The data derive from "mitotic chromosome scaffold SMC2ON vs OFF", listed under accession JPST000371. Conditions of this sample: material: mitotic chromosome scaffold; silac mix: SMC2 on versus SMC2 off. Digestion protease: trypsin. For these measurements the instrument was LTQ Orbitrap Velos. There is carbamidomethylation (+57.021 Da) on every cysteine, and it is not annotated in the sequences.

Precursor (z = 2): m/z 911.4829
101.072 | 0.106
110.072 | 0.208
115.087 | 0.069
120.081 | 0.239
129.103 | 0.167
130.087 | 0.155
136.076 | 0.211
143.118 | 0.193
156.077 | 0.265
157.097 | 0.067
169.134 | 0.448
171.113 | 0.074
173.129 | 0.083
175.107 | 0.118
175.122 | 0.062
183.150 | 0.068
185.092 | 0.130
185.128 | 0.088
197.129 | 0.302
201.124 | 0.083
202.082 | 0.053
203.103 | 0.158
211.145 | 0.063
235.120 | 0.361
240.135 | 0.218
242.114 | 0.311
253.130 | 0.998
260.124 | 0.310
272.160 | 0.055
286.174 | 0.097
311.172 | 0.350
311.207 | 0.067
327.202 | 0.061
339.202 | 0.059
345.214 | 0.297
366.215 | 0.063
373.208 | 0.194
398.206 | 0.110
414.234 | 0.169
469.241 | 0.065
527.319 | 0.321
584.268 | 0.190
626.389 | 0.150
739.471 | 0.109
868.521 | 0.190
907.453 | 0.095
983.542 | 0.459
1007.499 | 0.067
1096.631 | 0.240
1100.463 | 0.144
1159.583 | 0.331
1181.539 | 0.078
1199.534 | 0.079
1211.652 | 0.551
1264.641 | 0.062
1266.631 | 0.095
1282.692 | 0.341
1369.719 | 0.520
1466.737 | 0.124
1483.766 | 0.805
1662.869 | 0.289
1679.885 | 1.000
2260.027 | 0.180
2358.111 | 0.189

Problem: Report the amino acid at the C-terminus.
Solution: Arginine [R].

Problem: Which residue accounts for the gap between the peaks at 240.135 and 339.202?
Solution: A difference of 99.067 is observed; it matches valine (V), residue mass 99.068.

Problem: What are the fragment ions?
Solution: Q immonium = 101.072, a2 = 115.087, int(PV-CO) = 169.134, y1 = 185.128, int(PV) = 197.129, int(NS) = 202.082, b3 = 240.135, y2 = 286.174, int(PVN) = 311.172, a4 = 311.207, b4 = 339.202, int(PVNS) = 398.206, y3 = 414.234, int(PVNSA) = 469.241, y4 = 527.319, int(PVNSAD) = 584.268, y5 = 626.389, y6 = 739.471, y7 = 868.521, y8 = 983.542, y9 = 1096.631, y10 = 1211.652, y11 = 1282.692, y12 = 1369.719, y13-NH3 = 1466.737, y13 = 1483.766, y15-NH3 = 1662.869, y15 = 1679.885

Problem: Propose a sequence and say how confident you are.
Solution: AAPVNSADIDELVLQTR[Label:13C(6)15N(4)] - 99%